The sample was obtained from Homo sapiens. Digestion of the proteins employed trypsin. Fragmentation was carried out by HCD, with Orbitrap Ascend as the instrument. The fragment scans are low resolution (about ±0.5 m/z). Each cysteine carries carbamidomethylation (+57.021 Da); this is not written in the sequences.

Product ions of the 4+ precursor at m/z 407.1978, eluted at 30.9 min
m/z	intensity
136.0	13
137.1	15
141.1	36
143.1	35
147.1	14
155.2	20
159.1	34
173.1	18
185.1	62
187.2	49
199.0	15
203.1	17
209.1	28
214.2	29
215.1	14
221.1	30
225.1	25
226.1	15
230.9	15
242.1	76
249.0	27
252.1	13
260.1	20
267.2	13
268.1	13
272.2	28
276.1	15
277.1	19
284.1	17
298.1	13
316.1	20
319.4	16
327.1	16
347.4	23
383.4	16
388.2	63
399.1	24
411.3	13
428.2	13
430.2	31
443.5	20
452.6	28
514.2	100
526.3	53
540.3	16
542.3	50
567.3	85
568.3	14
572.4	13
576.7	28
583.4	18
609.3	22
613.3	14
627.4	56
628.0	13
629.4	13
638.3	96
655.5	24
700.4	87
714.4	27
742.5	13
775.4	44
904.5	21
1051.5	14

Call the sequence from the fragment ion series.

The precursor appears at m/z 407.1978 with charge 4+; its neutral mass is 1624.762 Da.

y series, read from the C-terminus, beginning at water plus a proton (19.018):
y? 185.1: +166.1 = an unread stretch
y? 316.1: +131.0 = M
y? 430.2: +114.1 = N
y? 567.3: +137.1 = H
y? 638.3: +71.0 = A
y? 775.4: +137.1 = H
y? 904.5: +129.1 = E
y? 1051.5: +147.0 = F
Subtract the last y ion from the whole peptide (MH+): 574.3 = an unread stretch

With a proton (1.007) as the starting point, the b ladder from the N-terminus reads:
b2 159.1: +158.1 = tentatively A + S, or G + T, order unknown
b3 260.1: +101.0 = T

Given the precursor mass, the b ion at 260.1 and the y ion at 1051.5 break bonds that are 315.2 apart: tentatively E + W, order unknown

Reading, N- to C-terminus: <gap 158.1>T<gap 315.2>FEHAHNM<gap 166.1> (unresolved stretches are given as masses).

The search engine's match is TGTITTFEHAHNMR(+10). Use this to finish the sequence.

Gap 158.1 -> TG (158.069)
Gap 315.2 -> ITT (315.179)
Gap 166.1 -> R(+10) (166.109)
The whole peptide comes to 1624.766 Da, against 1624.762 measured.

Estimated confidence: near certain, 99%
Assigned peaks: b2-H2O = 141.1 | b2 = 159.1 | y1 = 185.1 | b3-H2O = 242.1 | b3 = 260.1 | y2 = 316.1 | y6++ = 388.2 | y3 = 430.2 | y8++ = 526.3 | y4 = 567.3 | y4 iso1 = 568.3 | y9++ = 576.7 | y10++ = 627.4 | y5 = 638.3 | y6 = 775.4 | y7 = 904.5 | y8 = 1051.5